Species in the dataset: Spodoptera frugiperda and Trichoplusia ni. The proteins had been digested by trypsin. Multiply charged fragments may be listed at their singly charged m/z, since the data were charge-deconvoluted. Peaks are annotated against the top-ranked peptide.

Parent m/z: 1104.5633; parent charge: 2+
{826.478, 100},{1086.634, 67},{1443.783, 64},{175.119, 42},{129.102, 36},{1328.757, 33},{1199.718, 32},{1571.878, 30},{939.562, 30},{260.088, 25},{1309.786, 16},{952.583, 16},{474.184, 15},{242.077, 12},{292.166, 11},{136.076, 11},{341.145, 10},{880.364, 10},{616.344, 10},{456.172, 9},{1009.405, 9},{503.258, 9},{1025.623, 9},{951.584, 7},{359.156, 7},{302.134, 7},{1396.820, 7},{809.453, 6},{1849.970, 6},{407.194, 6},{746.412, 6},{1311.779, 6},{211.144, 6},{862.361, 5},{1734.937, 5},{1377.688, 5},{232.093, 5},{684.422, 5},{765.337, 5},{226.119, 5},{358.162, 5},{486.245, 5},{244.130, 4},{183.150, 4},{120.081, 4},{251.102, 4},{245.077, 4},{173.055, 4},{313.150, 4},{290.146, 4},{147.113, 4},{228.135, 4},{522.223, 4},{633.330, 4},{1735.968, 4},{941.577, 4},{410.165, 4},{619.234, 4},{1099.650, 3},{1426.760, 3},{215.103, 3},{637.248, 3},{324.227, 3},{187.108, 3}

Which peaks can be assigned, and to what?
mz,ion
120.081,immonium F
136.076,immonium Y
173.055,b(2)+
175.119,y(1)+
183.150,int(LP-CO)
187.108,int(SV)
211.144,int(LP)
215.103,int(VD)
228.135,int(LN)
232.093,a(3)+
242.077,b(3)-H2O+
244.130,int(KD)
245.077,int(DE)
260.088,b(3)+
290.146,y(2)+
292.166,int(YK)
302.134,int(SVD)
324.227,int(LPI)
341.145,b(4)-H2O+
358.162,int(DEI)
359.156,b(4)+
407.194,int(DYK)
456.172,b(5)-H2O+
474.184,b(5)+
503.258,y(4)+
522.223,int(DYKD)
616.344,y(5)+
619.234,b(6)-H2O+
637.248,b(6)+
765.337,b(7)+
809.453,y(7)-NH3+
826.478,y(7)+
862.361,b(8)-H2O+
880.364,b(8)+
939.562,y(8)+
1009.405,b(9)+
1086.634,y(9)+
1199.718,y(10)+
1328.757,y(11)+
1426.760,y(12)-NH3+
1443.783,y(12)+
1571.878,y(13)+
1734.937,y(14)+
1849.970,y(15)+

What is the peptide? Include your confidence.
#1 DGSVDYKDEIFLPILNVDR, secure